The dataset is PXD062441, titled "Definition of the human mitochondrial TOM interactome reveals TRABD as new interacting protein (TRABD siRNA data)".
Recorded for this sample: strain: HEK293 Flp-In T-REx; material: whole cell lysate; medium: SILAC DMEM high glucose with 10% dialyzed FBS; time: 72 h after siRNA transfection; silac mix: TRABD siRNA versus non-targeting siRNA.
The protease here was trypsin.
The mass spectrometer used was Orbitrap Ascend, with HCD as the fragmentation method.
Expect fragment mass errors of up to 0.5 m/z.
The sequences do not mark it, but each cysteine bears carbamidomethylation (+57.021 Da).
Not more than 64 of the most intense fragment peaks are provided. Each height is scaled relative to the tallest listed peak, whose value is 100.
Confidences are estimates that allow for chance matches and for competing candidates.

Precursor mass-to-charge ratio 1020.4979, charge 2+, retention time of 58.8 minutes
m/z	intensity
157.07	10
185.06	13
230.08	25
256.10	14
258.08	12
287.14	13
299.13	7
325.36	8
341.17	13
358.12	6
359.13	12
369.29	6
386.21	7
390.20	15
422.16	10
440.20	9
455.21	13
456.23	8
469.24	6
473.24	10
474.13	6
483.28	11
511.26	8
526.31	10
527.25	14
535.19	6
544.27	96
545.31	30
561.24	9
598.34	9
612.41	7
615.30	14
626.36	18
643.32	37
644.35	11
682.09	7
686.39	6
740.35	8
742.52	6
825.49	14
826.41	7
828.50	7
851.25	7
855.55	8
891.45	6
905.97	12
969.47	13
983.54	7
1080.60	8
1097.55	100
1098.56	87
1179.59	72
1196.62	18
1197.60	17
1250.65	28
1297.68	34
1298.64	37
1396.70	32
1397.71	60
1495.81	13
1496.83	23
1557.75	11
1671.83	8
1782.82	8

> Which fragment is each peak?
612.41: y6+ | 740.35: y7+ | 855.55: y8+ | 969.47: y9+ | 1179.59: y11+ | 1250.65: y12+ | 1397.71: y13+ | 1671.83: y15+ | 185.06: b2+ | 256.10: b3+ | 369.29: b4+ | 643.32: b6+ | 626.36: b6-NH3+ | 157.07: a2+ | 615.30: a6+ | 483.28: y5+ or b5+ | 1557.75: y14+ or b14+ | 644.35: b6+ isotope

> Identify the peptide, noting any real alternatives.
ALALNCFAPINDQEGAEAK[Label:13C(6)15N(2)] - 0.99

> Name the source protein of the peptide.
E3 ubiquitin-protein ligase UHRF1 (UHRF1, Q96T88), residues 507 to 525.

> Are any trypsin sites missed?
None present.